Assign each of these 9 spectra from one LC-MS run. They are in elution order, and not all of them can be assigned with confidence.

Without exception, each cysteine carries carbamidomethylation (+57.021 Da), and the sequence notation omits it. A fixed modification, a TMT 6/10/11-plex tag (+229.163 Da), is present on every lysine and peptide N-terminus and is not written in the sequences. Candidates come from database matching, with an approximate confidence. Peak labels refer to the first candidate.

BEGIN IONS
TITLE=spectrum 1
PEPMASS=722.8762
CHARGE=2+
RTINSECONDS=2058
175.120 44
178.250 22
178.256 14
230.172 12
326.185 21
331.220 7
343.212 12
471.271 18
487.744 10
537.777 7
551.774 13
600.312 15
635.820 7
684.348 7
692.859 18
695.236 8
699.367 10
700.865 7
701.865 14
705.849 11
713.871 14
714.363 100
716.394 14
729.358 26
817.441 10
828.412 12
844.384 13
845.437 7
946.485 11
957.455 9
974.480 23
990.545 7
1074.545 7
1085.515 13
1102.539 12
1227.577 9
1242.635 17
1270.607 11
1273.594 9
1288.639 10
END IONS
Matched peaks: 175.120 y1+ | 230.172 tag ion | 326.185 y3-NH3+ | 331.220 b1+ | 343.212 y3+ | 471.271 y4+ | 487.744 b6++ | 551.774 b7++ | 600.312 y5+ | 635.820 b9++ | 699.367 b4-NH3+ | 713.871 parent-H2O++ | 714.363 parent-NH3++ | 716.394 b4+ | 729.358 y6+ | 817.441 a5+ | 828.412 b5-NH3+ | 844.384 y7+ | 845.437 b5+ | 946.485 a6+ | 957.455 b6-NH3+ | 974.480 b6+ | 1074.545 a7+ | 1085.515 b7-NH3+ | 1102.539 b7+
Best match: TNRDEEQPAR (99%)
PTMs: only the fixed ones
Calculated monoisotopic mass: 1443.7269 Da
Share of listed intensity explained: 72%
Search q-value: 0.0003
Protein match: Protein translocase subunit SecA (secA, Q24MT3)
Stretches of unproven order: N2-R3, P8-A9

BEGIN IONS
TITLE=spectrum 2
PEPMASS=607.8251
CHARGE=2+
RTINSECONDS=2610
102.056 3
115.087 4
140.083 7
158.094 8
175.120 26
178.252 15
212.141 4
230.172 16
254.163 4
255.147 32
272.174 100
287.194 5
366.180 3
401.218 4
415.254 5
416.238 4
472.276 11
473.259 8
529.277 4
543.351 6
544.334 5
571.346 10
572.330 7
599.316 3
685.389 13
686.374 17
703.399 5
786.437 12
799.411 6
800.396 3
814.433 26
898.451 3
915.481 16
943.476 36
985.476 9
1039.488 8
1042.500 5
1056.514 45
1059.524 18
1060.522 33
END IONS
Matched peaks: 102.056 E immonium | 158.094 y1-NH3+ | 175.120 y1+ | 230.172 tag ion | 254.163 y2-H2O+ | 255.147 y2-NH3+ | 272.174 y2+ | 287.194 b1+ | 401.218 y3+ | 416.238 b2+ | 473.259 b3+ | 529.277 y4+ | 544.334 a4+ | 572.330 b4+ | 599.316 parent-NH3++ | 686.374 b5+ | 786.437 a6+ | 799.411 y7+ | 814.433 b6+ | 915.481 a7+ | 943.476 b7+
Best match: GQ[Deamidated]GVNQEPR (55%); or GQGVN[Deamidated]QEPR (40%)
These differ only in where the modification sits.
Protein match: Glycolate oxidase iron-sulfur subunit (Dhaf_4517, B8FWM0)

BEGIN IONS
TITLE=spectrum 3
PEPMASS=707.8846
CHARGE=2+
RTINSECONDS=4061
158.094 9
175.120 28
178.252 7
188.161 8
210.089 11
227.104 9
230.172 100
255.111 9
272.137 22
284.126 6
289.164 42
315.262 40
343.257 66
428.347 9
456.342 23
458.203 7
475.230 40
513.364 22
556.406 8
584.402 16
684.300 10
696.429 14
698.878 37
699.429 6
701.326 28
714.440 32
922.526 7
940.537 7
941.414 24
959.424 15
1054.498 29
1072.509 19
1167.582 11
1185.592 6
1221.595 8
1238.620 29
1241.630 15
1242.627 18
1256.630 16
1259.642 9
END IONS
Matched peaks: none made
Best match: no reliable match

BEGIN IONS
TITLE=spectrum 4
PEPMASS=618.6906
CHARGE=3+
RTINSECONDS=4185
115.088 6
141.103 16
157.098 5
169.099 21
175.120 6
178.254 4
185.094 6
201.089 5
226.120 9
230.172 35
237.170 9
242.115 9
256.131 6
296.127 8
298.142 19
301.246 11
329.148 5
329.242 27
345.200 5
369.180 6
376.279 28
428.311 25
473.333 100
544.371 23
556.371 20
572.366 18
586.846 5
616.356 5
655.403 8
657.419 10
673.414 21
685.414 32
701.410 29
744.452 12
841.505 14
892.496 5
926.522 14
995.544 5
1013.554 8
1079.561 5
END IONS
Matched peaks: 141.103 internal-PA-CO | 157.098 internal-SP-CO | 169.099 internal-PA | 185.094 internal-SP | 201.089 internal-AE | 230.172 tag ion | 237.170 y2++ | 242.115 internal-P[Oxidation]Q | 256.131 internal-SPA | 298.142 internal-PAE | 301.246 a1+ | 329.148 internal-P[Oxidation]QS | 329.242 b1+ | 369.180 internal-PAEA | 376.279 y1+ | 428.311 b2+ | 473.333 y2+ | 544.371 y3+ | 556.371 b3+ | 655.403 y4-H2O+ | 657.419 a4+ | 673.414 y4+ | 685.414 b4+ | 744.452 y5+ | 841.505 y6+ | 926.522 b6+ | 995.544 b7-H2O+ | 1013.554 b7+
Best match: VVQEP[Oxidation]QSPAEAPK (70%); or something else (30%)

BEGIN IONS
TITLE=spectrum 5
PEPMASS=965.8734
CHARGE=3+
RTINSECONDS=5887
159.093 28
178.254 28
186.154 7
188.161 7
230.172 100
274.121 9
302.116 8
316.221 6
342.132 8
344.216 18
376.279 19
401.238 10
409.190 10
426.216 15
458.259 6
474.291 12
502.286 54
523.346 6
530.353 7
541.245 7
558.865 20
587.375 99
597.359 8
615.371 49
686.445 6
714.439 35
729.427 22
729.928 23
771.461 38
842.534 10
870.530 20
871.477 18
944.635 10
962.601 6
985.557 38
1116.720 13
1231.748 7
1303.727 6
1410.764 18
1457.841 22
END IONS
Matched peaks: 159.093 W immonium | 230.172 tag ion | 274.121 internal-DW-CO | 302.116 internal-DW | 316.221 a1+ | 342.132 internal-PED | 344.216 b1+ | 376.279 y1+ | 401.238 b2+ | 474.291 a3+ | 502.286 b3+ | 523.346 y5++ | 530.353 internal-ATK | 558.865 y6++ | 587.375 y3+ | 597.359 b4-H2O+ | 615.371 b4+ | 686.445 a5+ | 714.439 b5+ | 729.427 y9++ | 729.928 y9++ isotope | 771.461 b6+ | 842.534 a7+ | 870.530 b7+ | 871.477 internal-PEDATK | 944.635 y4+ | 985.557 b8+ | 1116.720 y6+ | 1231.748 y7+ | 1457.841 y9+
Best match: NGTIVGVDWN[Ammonia-loss]GIPEDATKPNK (70%); or something else (30%)

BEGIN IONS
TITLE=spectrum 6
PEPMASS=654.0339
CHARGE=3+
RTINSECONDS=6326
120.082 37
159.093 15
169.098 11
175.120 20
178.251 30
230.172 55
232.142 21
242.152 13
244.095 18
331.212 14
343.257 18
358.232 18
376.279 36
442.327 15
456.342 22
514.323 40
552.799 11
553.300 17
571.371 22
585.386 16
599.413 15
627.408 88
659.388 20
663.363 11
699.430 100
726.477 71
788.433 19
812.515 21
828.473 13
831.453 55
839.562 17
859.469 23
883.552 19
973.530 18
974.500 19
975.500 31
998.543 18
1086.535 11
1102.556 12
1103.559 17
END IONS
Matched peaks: 159.093 W immonium | 175.120 y1+ | 230.172 tag ion | 343.257 b1+ | 456.342 b2+ | 585.386 b3+ | 663.363 y5+ | 699.430 b4+ | 828.473 b5+ | 831.453 y7+ | 998.543 b7-H2O+
Best match: ILENESTLPALAW[Trp->Kynurenin]NR (85%); or something else (15%)
PTMs: oxidation to kynurenine on W13
Calculated monoisotopic mass: 1959.0628 Da
Share of listed intensity explained: 33%
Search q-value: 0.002
Protein match: Transcriptional regulator, CarD family (Dhaf_0392, B8G1T6)
Stretches of unproven order: S6-L8, P9-A10, L11-N14

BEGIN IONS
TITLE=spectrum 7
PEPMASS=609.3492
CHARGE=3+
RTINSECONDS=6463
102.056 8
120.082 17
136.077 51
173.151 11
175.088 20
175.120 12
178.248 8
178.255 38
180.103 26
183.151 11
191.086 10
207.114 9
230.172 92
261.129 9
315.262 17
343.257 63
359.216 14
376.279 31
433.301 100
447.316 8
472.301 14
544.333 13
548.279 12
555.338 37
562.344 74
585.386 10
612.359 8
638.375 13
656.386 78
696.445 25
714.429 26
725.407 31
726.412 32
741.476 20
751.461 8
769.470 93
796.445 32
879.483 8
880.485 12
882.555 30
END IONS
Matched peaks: 102.056 E immonium | 136.077 Y immonium | 230.172 tag ion | 261.129 internal-LM[Oxidation] | 315.262 a1+ | 343.257 b1+ | 376.279 y1+ | 433.301 y2+ | 544.333 y3-H2O+ | 555.338 b3+ | 562.344 y3+ | 638.375 b4-H2O+ | 656.386 b4+ | 725.407 y4+ | 726.412 y4+ isotope | 741.476 a5+ | 751.461 b5-H2O+ | 769.470 b5+ | 796.445 y5+ | 879.483 y6-CH4SO+ | 880.485 y6-CH4SO+ isotope | 882.555 b6+
Best match: IPDTILM[Oxidation]AYEGK at M+1 (99%)
PTMs: oxidation on M7
Calculated monoisotopic mass: 1824.0109 Da
Share of listed intensity explained: 75%
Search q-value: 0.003
Protein match: Dipicolinic acid synthetase, B subunit (Dhaf_3661, B8FQZ1)
Stretches of unproven order: P2-D3

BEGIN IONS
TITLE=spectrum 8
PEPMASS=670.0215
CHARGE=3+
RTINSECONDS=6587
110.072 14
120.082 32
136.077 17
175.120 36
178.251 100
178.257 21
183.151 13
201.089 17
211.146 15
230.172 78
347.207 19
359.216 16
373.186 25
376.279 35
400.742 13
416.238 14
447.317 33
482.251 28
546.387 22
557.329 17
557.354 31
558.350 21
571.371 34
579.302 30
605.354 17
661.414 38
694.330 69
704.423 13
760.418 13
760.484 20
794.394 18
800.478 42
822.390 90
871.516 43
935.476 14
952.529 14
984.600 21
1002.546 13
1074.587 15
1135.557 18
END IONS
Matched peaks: 110.072 H immonium | 120.082 F immonium | 136.077 Y immonium | 175.120 y1+ | 230.172 tag ion | 347.207 y3+ | 359.216 b1+ | 416.238 b2+ | 482.251 y4-H2O+ | 579.302 b3+ | 694.330 b4+ | 760.418 y6+ | 794.394 a5+ | 822.390 b5+ | 935.476 b6+ | 1002.546 y8+ | 1135.557 b8+
Best match: EGYDQIAELFLH[Oxidation]TAR (75%); or something else (25%)

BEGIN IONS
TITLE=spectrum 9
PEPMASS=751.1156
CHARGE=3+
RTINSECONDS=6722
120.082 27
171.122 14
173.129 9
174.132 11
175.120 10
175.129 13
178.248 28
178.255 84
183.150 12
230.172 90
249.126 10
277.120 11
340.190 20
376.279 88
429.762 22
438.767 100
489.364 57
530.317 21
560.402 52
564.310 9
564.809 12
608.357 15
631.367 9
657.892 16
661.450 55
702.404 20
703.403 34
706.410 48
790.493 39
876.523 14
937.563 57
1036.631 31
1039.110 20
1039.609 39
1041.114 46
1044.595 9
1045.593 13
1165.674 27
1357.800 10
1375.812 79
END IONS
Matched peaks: none made
Best match: unknown

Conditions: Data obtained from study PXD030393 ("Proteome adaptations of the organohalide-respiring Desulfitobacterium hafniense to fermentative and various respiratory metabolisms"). Species: Desulfitobacterium hafniense DCB-2. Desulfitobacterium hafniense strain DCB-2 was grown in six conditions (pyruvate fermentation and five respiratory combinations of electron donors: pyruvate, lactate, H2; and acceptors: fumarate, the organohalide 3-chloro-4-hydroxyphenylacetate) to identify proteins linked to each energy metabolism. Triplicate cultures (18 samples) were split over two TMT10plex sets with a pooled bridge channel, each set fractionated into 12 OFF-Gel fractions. The sample: strain: DCB-2; material: cells; extract: OFF-Gel peptide fraction; fraction: 02. Enzyme used for proteolysis: trypsin. For these measurements the instrument was Orbitrap Fusion Lumos and fragmentation was done by HCD.